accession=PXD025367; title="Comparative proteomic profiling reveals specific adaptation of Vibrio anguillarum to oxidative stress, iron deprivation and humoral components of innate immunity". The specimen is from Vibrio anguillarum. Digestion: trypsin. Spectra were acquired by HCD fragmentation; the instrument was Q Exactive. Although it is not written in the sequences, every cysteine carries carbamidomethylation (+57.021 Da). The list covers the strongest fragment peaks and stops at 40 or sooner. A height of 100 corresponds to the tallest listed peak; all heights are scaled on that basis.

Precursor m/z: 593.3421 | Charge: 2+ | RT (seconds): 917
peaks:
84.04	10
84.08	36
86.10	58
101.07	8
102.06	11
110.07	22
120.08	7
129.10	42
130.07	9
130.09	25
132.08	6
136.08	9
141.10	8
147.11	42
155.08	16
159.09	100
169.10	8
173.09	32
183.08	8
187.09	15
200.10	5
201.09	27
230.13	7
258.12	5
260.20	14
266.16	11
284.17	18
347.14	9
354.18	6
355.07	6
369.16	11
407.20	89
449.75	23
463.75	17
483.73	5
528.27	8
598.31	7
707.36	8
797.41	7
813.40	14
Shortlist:
1) RYAHIGDIIK, probability 0.90
Chemical formula: C54H88N16O14
Intensity explained: 49%
Cleavages seen: 4 of 9
From protein: Large ribosomal subunit protein uL14 (rplN, A0A191W6J1)
Organism: Vibrio anguillarum
Measured neutral mass: 1184.670 Da
Residues whose order the peaks leave open: R1-H4, I5-D7
Fragment matches: 84.08 [imm K-NH3], 86.10 [imm L/I], 110.07 [imm H], 129.10 [y1-H2O], 130.09 [y1-NH3], 136.08 [imm Y], 147.11 [y1], 260.20 [y2], 407.20 [b7(2+)], 463.75 [b8(2+)], 528.27 [b4], 813.40 [b7]